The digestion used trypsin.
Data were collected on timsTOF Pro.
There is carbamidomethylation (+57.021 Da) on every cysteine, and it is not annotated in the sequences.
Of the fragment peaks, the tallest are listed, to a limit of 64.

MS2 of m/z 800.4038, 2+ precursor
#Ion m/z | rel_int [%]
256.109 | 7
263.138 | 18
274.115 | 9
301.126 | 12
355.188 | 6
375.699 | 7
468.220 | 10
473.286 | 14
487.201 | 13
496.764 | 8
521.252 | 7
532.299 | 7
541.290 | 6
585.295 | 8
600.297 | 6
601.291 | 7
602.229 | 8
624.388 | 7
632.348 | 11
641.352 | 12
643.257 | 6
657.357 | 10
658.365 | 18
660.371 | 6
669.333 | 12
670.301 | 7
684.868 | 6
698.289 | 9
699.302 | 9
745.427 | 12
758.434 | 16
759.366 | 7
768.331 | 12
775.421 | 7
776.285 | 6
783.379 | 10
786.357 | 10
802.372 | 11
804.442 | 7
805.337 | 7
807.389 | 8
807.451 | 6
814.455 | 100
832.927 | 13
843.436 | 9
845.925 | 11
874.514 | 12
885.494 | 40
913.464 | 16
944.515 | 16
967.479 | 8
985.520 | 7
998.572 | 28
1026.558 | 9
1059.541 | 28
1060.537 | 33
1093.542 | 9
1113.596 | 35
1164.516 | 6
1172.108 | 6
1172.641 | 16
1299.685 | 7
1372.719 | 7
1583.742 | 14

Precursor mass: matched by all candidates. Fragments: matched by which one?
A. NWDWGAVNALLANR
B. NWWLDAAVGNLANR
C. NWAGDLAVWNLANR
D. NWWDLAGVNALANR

Candidate D: NWWDLAGVNALANR.

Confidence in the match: 99%
Annotation:
301.13  b2
473.29  y4
487.20  b3
602.23  b4
658.37  y6
698.29  b5-NH3
786.36  b6
814.46  y8
885.49  y9
998.57  y10
1113.60  y11
1299.69  y12